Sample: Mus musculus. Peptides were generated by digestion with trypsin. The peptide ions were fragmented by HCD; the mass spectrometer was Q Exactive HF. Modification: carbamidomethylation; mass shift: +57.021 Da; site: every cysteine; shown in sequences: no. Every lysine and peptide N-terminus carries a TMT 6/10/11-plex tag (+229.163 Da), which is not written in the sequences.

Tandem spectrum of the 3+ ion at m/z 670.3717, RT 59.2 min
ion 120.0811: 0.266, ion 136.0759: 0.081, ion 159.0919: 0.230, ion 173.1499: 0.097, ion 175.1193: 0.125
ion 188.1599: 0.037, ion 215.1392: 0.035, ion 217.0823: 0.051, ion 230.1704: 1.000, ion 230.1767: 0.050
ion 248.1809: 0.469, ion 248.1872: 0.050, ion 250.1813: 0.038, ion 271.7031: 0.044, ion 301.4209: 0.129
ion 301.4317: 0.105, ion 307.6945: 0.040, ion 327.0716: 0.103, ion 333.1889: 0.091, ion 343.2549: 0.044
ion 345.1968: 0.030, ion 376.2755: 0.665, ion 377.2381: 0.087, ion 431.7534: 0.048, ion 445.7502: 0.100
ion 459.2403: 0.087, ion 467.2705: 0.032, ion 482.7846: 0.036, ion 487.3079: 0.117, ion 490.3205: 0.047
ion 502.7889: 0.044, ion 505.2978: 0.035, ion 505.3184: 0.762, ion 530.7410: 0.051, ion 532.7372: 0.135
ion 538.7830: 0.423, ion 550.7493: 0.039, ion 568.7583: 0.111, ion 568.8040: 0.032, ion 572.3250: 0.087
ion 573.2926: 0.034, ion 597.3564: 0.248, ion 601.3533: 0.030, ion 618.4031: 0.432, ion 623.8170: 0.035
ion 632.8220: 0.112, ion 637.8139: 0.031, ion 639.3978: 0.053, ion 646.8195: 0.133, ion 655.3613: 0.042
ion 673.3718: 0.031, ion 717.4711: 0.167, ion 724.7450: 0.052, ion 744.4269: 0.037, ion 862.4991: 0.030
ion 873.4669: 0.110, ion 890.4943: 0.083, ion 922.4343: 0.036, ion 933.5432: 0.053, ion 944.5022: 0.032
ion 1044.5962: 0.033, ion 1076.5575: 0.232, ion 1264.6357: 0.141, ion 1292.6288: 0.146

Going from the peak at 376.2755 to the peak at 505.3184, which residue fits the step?
The interval measures 129.0429 and matches glutamate (E), residue mass 129.0426.

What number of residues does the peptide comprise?
Number of residues: 13.

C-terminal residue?
It is lysine (K).

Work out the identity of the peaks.
y1 +K at 376.2755, y2 +E at 505.3184, y3 +I at 618.4031, y4 +V at 717.4711, y6 +SE at 933.5432, b1 +L at 343.2549, b2^2 +R at 250.1813, b3^2 +D at 307.6945, b5 +FE at 890.4943, b5^2 at 445.7502, b7 +AD at 1076.5575, b7^2 at 538.7830, b9 +SE at 1292.6288, b9^2 at 646.8195, y2-H2O at 487.3079, b3-NH3 at 597.3564, b4-NH3 at 744.4269, b5-NH3 at 873.4669, b6-NH3 at 944.5022, b8-H2O^2 at 573.2926, b9-H2O^2 at 637.8139, a5 at 862.4991, a9 at 1264.6357, internal-SE at 217.0823, F immonium at 120.0811, whole tag at 230.1704

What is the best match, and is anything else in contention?
LRDFEADSEVIEK
Estimated probability: 0.99

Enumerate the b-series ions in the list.
b1, b2, b3, b5, b7 and b9.